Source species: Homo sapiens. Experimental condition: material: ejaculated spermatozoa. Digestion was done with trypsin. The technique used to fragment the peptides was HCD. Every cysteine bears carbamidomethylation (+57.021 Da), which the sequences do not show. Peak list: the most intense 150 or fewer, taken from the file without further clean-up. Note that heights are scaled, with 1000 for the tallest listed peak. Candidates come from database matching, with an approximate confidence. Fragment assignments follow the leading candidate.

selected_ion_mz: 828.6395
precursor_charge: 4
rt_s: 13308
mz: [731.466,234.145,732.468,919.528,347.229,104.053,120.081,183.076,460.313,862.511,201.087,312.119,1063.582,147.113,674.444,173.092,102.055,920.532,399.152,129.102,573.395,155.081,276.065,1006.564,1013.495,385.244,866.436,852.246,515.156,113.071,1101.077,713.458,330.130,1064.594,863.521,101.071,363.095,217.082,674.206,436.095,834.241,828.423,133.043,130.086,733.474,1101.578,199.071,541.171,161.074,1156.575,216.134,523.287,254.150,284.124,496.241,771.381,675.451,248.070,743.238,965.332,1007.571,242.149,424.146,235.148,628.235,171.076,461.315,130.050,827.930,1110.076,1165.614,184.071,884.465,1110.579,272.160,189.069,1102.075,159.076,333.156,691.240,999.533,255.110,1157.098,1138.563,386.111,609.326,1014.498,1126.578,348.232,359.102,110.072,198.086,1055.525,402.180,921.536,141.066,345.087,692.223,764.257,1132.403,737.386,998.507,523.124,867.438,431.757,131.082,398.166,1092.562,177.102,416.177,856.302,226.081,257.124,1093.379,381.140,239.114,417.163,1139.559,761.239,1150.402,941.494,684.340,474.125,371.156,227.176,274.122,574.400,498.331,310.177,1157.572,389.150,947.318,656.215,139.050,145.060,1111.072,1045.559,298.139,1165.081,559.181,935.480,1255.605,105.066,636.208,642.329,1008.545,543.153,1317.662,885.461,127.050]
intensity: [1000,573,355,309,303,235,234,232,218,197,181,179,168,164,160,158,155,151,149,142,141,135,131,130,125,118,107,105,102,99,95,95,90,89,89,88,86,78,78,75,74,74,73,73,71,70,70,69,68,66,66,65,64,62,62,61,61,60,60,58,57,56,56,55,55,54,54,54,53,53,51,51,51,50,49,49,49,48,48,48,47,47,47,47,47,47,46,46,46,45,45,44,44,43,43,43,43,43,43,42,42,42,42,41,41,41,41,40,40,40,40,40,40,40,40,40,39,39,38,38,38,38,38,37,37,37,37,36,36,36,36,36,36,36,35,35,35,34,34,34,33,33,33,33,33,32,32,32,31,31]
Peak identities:
- 101.071: imm Q
- 102.055: a1
- 104.053: imm M
- 110.072: imm H
- 120.081: imm F
- 127.050: internal GS-H2O
- 129.102: y1-H2O
- 130.086: y1-NH3
- 131.082: internal GT-CO
- 133.043: imm C(cam)
- 141.066: internal GT-H2O
- 145.060: internal GS
- 147.113: y1
- 159.076: internal GT
- 161.074: internal GM-CO
- 173.092: a2
- 183.076: b2-H2O
- 189.069: internal GM
- 199.071: internal ES-H2O
- 201.087: b2
- 216.134: y2-H2O
- 217.082: internal ES
- 227.176: internal LL
- 234.145: y2
- 235.148: y2 isotope
- 239.114: internal TH
- 242.149: internal LQ
- 248.070: internal SC
- 254.150: internal GTL-H2O
- 272.160: internal GTL
- 274.122: internal CL
- 276.065: internal CD
- 312.119: b3-H2O
- 330.130: b3
- 333.156: internal QGF
- 345.087: internal SCD-H2O
- 347.229: y3
- 348.232: y3 isotope
- 363.095: internal SCD
- 385.244: internal GTLL
- 389.150: internal DCL
- 399.152: b4-H2O
- 402.180: internal CLQ
- 417.163: b4
- 431.757: y8++
- 436.095: internal CDC
- 460.313: y4
- 461.315: y4 isotope
- 523.124: internal SCDC
- 523.287: y11-H2O++
- 559.181: b5-H2O
- 573.395: y5
- 574.400: y5 isotope
- 674.206: b6-H2O
- 674.444: y6
- 675.451: y6 isotope
- 692.223: b6
- 713.458: y7-H2O
- 731.466: y7
- 732.468: y7 isotope
- 733.474: y7 2nd isotope
- 834.241: b7-H2O
- 852.246: b7
- 862.511: y8
- 863.521: y8 isotope
- 919.528: y9
- 920.532: y9 isotope
- 921.536: y9 2nd isotope
- 947.318: b8-H2O
- 965.332: b8
- 1006.564: y10
- 1007.571: y10 isotope
- 1063.582: y11
- 1064.594: y11 isotope
- 1101.077: y23-H2O++
- 1101.578: y23-H2O++ isotope
- 1102.075: y23-H2O++ 2nd isotope
- 1110.076: y23++
- 1110.579: y23++ isotope
- 1111.072: y23++ 2nd isotope
- 1132.403: b10-H2O
First choice: EAESCDCLQGFQLTHSLGGGTGSGMGTLLLSK [low] or EAESCDCLQGFQLTHSLGGGTGSGMGTLLISK [low]
Neutral mass: 3310.529 Da